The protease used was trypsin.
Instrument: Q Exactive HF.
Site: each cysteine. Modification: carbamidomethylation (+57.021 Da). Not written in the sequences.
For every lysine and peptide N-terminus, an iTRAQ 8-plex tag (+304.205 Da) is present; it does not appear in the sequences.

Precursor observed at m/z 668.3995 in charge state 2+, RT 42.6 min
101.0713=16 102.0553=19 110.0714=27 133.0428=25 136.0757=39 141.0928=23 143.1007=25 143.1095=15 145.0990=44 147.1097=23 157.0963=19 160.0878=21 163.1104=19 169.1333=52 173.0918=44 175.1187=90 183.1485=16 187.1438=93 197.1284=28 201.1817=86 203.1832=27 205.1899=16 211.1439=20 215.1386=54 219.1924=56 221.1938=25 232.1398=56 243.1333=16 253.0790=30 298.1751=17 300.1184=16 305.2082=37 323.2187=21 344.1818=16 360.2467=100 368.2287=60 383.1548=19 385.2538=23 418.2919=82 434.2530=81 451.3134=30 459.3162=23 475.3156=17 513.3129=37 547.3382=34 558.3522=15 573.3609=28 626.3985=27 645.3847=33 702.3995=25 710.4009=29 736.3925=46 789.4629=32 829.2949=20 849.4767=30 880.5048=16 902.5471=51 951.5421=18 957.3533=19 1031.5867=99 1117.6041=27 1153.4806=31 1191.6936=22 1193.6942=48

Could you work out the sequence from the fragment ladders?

Precursor neutral mass is 1334.784 Da (m/z 668.3995, charge state 2+).

y ions: C-terminus first, starting mass water plus a proton (19.018):
y1 175.1187: +156.1009 = R
y3 385.2538: +210.1351 = possibly L/I + P
y(n) 513.3129: +128.0591 = possibly Q, or A + G
y(n) 626.3985: +113.0856 = L/I
y(n) 789.4629: +163.0644 = Y
y(n) 902.5471: +113.0842 = L/I
From the final y ion to the full peptide (MH+): 433.24 = E with the terminal +304.21

The b series is read from the N-terminus and starts from a proton (1.007):
b1 434.2530: +433.2457 = E with the terminal +304.21
b2 547.3382: +113.0852 = L/I
b3 710.4009: +163.0627 = Y
b5 880.5048: +170.1039 = possibly A + V, or G + L/I
b6 951.5421: +71.0373 = A
Subtracting water and the last b ion from MH+: 366.24 = a gap (residues unknown)

From b 880.5048, y 513.3129 and the neutral mass: 57.02 = G

Putting the steps together: ELYLGA<gap 210.1351>R. This is not a full sequence. Leu and Ile weigh the same, so both are written L.

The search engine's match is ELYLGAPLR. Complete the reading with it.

Gap 210.1351 -> PL (210.137)
Its calculated mass is 1334.786 Da, and the precursor gives 1334.784.

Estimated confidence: 0.99
Annotation: imm(E) 102.0553, imm(Y) 136.0757, y1 175.1187, y3-NH3 368.2287, y3 385.2538, b1 434.2530, y5 513.3129, b2 547.3382, y6 626.3985, b3 710.4009, y7 789.4629, b5 880.5048, y8 902.5471, b6 951.5421